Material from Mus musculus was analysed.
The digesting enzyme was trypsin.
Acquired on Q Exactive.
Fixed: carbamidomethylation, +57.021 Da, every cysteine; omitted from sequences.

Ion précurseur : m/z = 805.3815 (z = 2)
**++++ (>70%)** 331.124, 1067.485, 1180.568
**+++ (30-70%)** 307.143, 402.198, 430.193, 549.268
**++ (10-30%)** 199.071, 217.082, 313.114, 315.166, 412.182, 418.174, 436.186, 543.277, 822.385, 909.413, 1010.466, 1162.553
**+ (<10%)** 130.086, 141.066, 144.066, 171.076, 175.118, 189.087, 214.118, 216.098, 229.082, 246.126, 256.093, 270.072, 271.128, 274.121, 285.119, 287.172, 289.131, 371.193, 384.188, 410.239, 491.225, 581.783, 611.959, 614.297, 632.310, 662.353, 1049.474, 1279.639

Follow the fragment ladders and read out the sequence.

Converting the precursor at m/z 805.3815 (2+) to neutral mass gives 1608.748 Da.

y series (read from the C-terminus; start 19.018, water plus a proton):
y2 307.143: +288.125 = possibly C(+57.02) + K (order not shown)
y3 436.186: +129.043 = E
y4 549.268: +113.082 = L/I
y5 662.353: +113.085 = L/I
y6 822.385: +160.032 = C(+57.02)
y7 909.413: +87.028 = S
y8 1010.466: +101.053 = T
y9 1067.485: +57.019 = G
y10 1180.568: +113.083 = L/I
y11 1279.639: +99.071 = V
Whole peptide (MH+) minus the last y ion: 330.12 = an unread stretch

b ions: N-terminus first, starting mass one proton (1.007):
b2 217.082: +216.075 = possibly D + T, or E + S (order not shown)
b ion 331.124: +114.042 = a mass that would fit N, or G + G
b ion 430.193: +99.069 = V
b ion 543.277: +113.084 = L/I

Partial sequence: {216.075}{114.042}VLGTSCLLE{288.125}. Read L as L or I.

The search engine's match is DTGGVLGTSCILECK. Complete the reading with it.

216.075 = DT (calculated 216.075)
114.042 = GG (calculated 114.043)
288.125 = C(cam)K (calculated 288.126)
The whole peptide comes to 1608.749 Da, against 1608.748 measured.

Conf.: near certain, 99%
Explained peaks: y2 307.14; y3 436.19; y4 549.27; y5 662.35; y6 822.39; y7 909.41; y8 1010.47; y9 1067.49; y10 1180.57; y11 1279.64; b2 217.08; b4 331.12; b5 430.19; b6 543.28; y1-17 130.09; y2-18 289.13; y3-18 418.17; y9-18 1049.47; y10-18 1162.55; y10-18^2+ 581.78; b2-18 199.07; b3-18 256.09; b4-18 313.11; b5-18 412.18; a2 189.09; a5 402.20; internal-GGV 214.12; internal-TGG 216.10; internal-CI-28 246.13; internal-CI 274.12; internal-TGGV 315.17